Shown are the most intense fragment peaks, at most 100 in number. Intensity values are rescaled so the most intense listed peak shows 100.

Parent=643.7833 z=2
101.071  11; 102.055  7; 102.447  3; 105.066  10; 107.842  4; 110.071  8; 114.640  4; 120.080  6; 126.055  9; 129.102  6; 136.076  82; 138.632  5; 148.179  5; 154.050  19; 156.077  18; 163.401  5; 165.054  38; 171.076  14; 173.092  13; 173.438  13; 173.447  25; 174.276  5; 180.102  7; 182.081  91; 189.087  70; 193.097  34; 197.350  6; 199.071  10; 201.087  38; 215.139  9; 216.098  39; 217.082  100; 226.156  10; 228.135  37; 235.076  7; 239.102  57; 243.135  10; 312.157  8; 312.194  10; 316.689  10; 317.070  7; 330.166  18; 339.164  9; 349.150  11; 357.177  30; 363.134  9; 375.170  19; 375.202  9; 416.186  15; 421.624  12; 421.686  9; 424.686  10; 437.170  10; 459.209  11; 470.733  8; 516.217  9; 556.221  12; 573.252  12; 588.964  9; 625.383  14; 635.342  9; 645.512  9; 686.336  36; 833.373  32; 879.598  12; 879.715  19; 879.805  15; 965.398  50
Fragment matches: {"182.081": "y1", "239.102": "y2", "217.082": "b2", "330.166": "b3", "459.209": "b4", "573.252": "b5", "686.336": "b6", "833.373": "b7", "349.150": "y3-H2O", "437.170": "y4-NH3", "199.071": "b2-H2O", "312.157": "b3-H2O", "556.221": "b5-NH3", "189.087": "a2", "215.139": "int EI-CO", "216.098": "int SQ", "228.135": "int NL", "235.076": "int M[Oxidation]S", "243.135": "int EI", "339.164": "int IEN-H2O", "357.177": "int IEN", "363.134": "int M[Oxidation]SQ", "375.170": "int NLM[Oxidation]", "101.071": "Imm-Q", "102.055": "Imm-E", "136.076": "Imm-Y"}
Peptide: SEIENLM[Oxidation]SQGY
Conf.: 0.99
Mods: oxidation on M7
Formula: C53H83N13O22S
Precursor error: +1.9 ppm
Bonds covered: 8 of 10
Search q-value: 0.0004
From protein: E3 ubiquitin-protein ligase CBL (CBL, P22681)
Taxon: Homo sapiens
Measured neutral mass: 1285.552 Da

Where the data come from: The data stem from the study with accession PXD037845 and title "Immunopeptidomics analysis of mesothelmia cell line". The sample was prepared from Homo sapiens. The peptides were analyzed without enzymatic digestion. Acquisition was done on Orbitrap Fusion.